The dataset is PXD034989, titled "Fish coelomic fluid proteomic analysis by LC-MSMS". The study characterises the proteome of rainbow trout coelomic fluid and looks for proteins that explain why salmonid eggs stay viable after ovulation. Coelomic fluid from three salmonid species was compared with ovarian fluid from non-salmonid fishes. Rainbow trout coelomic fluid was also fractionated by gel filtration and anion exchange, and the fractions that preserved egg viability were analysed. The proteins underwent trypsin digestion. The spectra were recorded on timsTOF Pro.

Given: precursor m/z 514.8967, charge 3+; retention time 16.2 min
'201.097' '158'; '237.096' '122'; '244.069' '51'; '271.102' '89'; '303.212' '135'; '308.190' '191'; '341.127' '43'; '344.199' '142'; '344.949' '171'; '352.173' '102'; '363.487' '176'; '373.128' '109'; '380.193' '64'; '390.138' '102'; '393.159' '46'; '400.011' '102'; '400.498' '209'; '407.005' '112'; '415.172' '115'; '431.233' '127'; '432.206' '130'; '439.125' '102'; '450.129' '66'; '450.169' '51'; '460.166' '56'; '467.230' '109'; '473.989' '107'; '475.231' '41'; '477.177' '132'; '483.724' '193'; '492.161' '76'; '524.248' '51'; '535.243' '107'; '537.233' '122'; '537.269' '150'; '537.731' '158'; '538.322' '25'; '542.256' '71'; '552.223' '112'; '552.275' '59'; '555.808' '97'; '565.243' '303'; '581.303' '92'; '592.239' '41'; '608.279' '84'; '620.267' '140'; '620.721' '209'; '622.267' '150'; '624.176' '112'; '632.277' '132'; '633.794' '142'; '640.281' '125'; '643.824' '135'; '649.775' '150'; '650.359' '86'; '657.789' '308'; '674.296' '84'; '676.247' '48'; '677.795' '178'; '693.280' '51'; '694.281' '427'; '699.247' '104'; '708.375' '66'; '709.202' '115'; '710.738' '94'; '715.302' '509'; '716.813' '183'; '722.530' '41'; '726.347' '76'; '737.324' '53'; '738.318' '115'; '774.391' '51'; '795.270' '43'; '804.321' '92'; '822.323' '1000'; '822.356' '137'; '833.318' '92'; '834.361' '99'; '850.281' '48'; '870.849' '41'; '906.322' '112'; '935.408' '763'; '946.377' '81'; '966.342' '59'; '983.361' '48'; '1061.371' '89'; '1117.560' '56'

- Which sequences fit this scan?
  * LDGQGHLEC[Carbamidomethyl]TC[Carbamidomethyl]PR | very strong, 99%

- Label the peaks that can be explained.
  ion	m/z
int. HLE	380.193
y3-NH3	415.172
y3	432.206
y9^2	565.243
b6	608.279
y10-H2O^2	620.267
y11^2	657.789
y5	693.280
y12^2	715.302
y6-H2O	804.321
y6	822.323
y7	935.408

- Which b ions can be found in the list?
  b6.

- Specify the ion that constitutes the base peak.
  m/z 822.323, ion y6, the last 6 residues (ECTCPR), charge 1+.

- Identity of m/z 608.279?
  The signal at m/z 608.279 corresponds to b6, namely the first 6 residues (LDGQGH), charge 1+.